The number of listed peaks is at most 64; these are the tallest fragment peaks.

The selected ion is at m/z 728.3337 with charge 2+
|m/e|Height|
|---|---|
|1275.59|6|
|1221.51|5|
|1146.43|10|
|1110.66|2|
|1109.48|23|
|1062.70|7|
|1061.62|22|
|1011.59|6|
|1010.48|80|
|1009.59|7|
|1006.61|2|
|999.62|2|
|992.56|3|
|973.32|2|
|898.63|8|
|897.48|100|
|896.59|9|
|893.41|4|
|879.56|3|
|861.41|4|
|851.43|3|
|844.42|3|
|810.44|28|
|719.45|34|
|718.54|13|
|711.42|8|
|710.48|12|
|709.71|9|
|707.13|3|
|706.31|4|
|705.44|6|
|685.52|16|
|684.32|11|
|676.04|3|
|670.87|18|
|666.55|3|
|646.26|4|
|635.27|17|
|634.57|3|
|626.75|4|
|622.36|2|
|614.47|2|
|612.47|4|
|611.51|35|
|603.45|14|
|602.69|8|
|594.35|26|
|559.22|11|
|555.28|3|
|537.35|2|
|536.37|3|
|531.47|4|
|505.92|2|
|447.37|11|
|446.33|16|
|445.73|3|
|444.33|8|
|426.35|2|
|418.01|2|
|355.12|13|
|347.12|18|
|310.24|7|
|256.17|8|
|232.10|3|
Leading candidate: DAC(cam)VISSEFHER(+6)
Probability correct: 99%
Also possible: none found
Monoisotopic mass: 1454.6556 Da | Explained intensity: 61% | Bond coverage: 10 of 11 | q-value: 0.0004 | Source protein: Transmembrane 9 superfamily member 2 (Tm9sf2, P58021) | Stretches of unproven order: S7-E8
Fragment assignments: 310.24 = y2, 347.12 = b3, 446.33 = b4, 505.92 = y8²⁺, 555.28 = y9²⁺, 559.22 = b5, 594.35 = y4, 635.27 = y10²⁺, 646.26 = b6, 670.87 = y11²⁺, 719.45 = p-H2O²⁺, 810.44 = y6, 844.42 = b8-H2O, 879.56 = y7-H2O, 897.48 = y7, 898.63 = y7 iso1, 992.56 = y8-H2O, 1009.59 = b9, 1010.48 = y8, 1011.59 = y8 iso1, 1109.48 = y9, 1110.66 = y9 iso1, 1146.43 = b10, 1275.59 = b11

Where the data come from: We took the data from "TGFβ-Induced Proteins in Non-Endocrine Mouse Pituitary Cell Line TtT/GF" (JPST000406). Species of origin: Mus musculus. Recorded for this sample: strain: TtT/GF; material: cultured cells; silac mix: vehicle (light) and TGFβ (heavy); fraction: fraction 4. The proteins had been digested by trypsin. Tandem mass spectra were obtained on LTQ Orbitrap. Fragments were measured at unit resolution, so match them within 0.5 m/z.